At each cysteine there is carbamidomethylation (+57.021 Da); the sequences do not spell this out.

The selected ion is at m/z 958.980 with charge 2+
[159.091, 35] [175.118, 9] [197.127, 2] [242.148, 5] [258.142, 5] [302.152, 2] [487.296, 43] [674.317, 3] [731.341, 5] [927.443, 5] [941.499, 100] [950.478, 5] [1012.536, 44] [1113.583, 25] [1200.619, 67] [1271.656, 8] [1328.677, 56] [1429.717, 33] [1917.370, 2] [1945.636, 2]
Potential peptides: {"IGMWTGASTAPELDGALAR": 0.99}
PTMs: none; Molecular formula: C83H133N23O27S; Share of listed intensity explained: 94%; Measured neutral mass: 1915.945 Da
Fragment assignments:
- 159.091: imm W
- 175.118: y1
- 242.148: int GAL
- 302.152: b3
- 487.296: y5
- 941.499: y9
- 1012.536: y10
- 1113.583: y11
- 1200.619: y12
- 1271.656: y13
- 1328.677: y14
- 1429.717: y15

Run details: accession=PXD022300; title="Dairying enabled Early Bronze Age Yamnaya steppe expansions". Sample conditions: organism: Homo sapiens; material: dental calculus (ancient). Enzyme: trypsin. These spectra were measured on Q Exactive HF.